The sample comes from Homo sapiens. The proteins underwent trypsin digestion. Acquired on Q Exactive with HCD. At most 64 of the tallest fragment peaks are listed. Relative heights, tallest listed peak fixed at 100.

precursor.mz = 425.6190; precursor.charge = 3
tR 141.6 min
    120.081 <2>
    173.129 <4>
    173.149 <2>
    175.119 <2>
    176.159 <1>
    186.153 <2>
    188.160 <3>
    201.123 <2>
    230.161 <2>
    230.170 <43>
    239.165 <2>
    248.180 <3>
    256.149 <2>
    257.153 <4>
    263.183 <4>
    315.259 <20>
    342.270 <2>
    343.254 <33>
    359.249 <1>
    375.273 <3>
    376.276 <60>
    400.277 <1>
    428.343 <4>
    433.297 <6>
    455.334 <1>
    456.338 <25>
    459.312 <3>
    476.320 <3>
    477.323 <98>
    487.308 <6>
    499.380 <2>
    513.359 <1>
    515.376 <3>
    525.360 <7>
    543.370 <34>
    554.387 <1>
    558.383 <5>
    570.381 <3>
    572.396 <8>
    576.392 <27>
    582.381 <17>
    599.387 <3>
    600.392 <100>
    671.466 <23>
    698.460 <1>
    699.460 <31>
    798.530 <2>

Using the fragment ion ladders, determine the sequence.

The 3+ precursor at m/z 425.6190 corresponds to a neutral mass of 1273.835 Da.

For the y series, read from the C-terminus and start from water plus a proton (19.018):
y1 376.276: +357.258 = K(+229.16)
y2 477.323: +101.047 = T
y3 576.392: +99.069 = V
MH+ - last y ion: 698.45 = a gap, left open

b ladder (N-terminus first), start = proton (1.007):
b1 343.254: +342.247 = L/I with the terminal +229.16
b2 456.338: +113.084 = L/I
b3 543.370: +87.032 = S
b4 600.392: +57.022 = G
b5 699.460: +99.068 = V
b6 798.530: +99.070 = V
Gap between the last b ion and the whole peptide (MH+, less water): 458.30 = maybe K(+229.16) + T; order not shown

Matched peptide: (tmt)-ILSGVVTK(tmt). Calculated mass: 1273.838 Da. Note that the steps do not separate L from I.

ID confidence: 99%
Peaks accounted for: [(600.392, "b4"), (477.323, "y2"), (376.276, "y1"), (230.170, "cleaved tag"), (543.370, "b3"), (343.254, "b1"), (699.460, "b5"), (576.392, "y3"), (456.338, "b2"), (671.466, "a5"), (315.259, "a1"), (582.381, "b4-H2O"), (572.396, "a4"), (525.360, "b3-H2O"), (558.383, "y3-H2O"), (173.129, "internal LS-CO"), (428.343, "a2"), (515.376, "a3"), (459.312, "y2-H2O"), (201.123, "internal LS"), (798.530, "b6"), (239.165, "y2 2+"), (230.161, "y2-H2O 2+"), (359.249, "y1-NH3")]